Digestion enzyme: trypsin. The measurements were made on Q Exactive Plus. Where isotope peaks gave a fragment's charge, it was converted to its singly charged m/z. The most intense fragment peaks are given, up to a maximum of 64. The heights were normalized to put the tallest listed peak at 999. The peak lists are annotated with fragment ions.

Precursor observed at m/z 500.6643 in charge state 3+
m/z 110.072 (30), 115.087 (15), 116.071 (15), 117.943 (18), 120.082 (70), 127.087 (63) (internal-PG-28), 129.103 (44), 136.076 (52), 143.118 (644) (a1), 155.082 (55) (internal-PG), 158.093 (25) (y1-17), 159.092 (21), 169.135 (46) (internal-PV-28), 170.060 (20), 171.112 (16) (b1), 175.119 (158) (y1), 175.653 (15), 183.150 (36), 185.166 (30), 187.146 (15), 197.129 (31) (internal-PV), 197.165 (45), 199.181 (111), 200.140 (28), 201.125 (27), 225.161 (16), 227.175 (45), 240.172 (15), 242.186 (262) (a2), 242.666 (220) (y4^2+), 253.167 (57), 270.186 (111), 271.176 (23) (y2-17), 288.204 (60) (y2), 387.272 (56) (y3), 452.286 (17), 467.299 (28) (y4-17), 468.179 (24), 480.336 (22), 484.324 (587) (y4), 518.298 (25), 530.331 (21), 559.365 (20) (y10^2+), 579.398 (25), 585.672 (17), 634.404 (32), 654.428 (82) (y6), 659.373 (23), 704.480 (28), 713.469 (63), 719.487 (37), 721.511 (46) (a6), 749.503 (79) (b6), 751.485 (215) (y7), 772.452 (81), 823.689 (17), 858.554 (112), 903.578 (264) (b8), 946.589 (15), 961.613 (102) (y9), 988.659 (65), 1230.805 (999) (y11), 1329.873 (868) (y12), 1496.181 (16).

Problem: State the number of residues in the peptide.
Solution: A total of 13 residues.

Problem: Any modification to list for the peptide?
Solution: Yes, report carbamidomethylation on the N-terminus.

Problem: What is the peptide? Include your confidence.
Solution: (+57.02)-LVIRPLPGLPVIR
Confidence: very likely, 85%

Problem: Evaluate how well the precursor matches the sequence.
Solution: The mass error is -0.1 ppm, as the calculated m/z is 500.6643.

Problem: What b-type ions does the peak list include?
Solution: b1, b6 and b8.